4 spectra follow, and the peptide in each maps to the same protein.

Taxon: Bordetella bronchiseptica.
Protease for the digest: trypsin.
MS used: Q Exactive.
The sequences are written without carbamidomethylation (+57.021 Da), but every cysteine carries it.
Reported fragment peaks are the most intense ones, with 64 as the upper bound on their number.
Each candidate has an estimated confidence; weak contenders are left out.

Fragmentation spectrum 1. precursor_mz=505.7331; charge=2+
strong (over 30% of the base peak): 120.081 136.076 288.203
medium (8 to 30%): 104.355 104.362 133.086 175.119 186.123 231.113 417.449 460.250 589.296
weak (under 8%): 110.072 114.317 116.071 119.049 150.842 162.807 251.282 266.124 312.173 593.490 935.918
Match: (pyro)-QFYEGDLR
P(correct): 99%
Lower-ranked matches: none in contention
Annotated peaks: 120.08: Imm-F | 136.08: Imm-Y | 175.12: y(1) | 231.11: a(2) | 288.20: y(2) | 460.25: y(4) | 589.30: y(5)

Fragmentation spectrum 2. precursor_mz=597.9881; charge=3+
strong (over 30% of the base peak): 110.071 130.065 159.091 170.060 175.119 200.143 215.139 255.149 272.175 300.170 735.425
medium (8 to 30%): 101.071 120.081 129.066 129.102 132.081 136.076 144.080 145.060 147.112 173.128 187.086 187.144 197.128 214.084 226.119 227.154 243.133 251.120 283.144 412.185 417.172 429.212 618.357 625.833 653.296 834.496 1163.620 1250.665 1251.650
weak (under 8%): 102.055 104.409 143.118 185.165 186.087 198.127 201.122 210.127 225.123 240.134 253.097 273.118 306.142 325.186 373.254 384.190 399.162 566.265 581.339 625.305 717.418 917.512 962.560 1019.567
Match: WLEISGSGQVHPQVVR
P(correct): 99%
Lower-ranked matches: none in contention
Annotated peaks: 101.07: Imm-Q | 102.06: Imm-E | 110.07: Imm-H | 159.09: Imm-W | 175.12: y(1) | 272.18: a(2) | 273.12: internal-SGQ | 300.17: b(2) | 325.19: internal-PQV | 373.25: y(3) | 429.21: b(3) | 581.34: y(5)-NH3 | 625.83: y(12)²⁺ | 735.43: y(6) | 834.50: y(7) | 962.56: y(8) | 1019.57: y(9) | 1163.62: y(11) | 1250.67: y(12)

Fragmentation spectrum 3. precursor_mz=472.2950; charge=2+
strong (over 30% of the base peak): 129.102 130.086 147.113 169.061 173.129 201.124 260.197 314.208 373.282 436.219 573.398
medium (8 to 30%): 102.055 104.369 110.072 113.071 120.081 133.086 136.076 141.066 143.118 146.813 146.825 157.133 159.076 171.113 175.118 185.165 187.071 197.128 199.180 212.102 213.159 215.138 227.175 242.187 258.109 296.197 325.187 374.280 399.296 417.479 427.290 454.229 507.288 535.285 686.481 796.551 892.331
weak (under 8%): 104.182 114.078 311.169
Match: EGALTVLLK
P(correct): 99%
Lower-ranked matches: none in contention
Annotated peaks: 102.06: a(1) | 129.10: y(1)-H2O | 130.09: y(1)-NH3 | 147.11: y(1) | 159.08: a(2) | 169.06: b(2)-H2O | 173.13: internal-TV-CO | 185.17: internal-VL-CO | 187.07: b(2) | 197.13: internal-LT-H2O | 199.18: internal-LL-CO | 201.12: internal-TV | 213.16: internal-VL | 215.14: internal-LT | 227.18: internal-LL | 242.19: y(2)-H2O | 258.11: b(3) | 260.20: y(2) | 296.20: internal-LTV-H2O | 314.21: internal-LTV | 373.28: y(3) | 427.29: internal-LTVL | 454.23: b(5)-H2O | 573.40: y(5) | 686.48: y(6)

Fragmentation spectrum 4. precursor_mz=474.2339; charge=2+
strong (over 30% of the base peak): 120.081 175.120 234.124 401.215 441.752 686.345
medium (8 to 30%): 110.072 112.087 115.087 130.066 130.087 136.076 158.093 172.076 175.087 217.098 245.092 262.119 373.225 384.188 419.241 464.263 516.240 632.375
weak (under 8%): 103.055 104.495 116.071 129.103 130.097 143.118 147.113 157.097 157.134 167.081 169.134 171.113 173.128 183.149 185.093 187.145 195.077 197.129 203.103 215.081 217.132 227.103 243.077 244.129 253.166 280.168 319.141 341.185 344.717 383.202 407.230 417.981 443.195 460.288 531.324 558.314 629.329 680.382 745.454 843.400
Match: NFGLDPER
P(correct): 99%
Lower-ranked matches: none in contention
Annotated peaks: 112.09: Imm-R-NH3 | 120.08: Imm-F | 143.12: internal-GL-CO | 158.09: y(1)-NH3 | 171.11: internal-GL | 175.12: y(1) | 227.10: internal-PE | 234.12: a(2) | 245.09: b(2)-NH3 | 262.12: b(2) | 319.14: b(3) | 383.20: y(3)-H2O | 384.19: y(3)-NH3 | 401.22: y(3) | 516.24: y(4) | 629.33: y(5) | 686.35: y(6)

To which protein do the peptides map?
Phenylalanine--tRNA ligase alpha subunit (pheS, Q7WKR5).

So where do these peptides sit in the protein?
EGALTVLLK (44-52), WLEISGSGQVHPQVVR (286-301), NFGLDPER (302-309), QFYEGDLR (334-341).

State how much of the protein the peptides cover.
12%, that is 41 of 348 residues.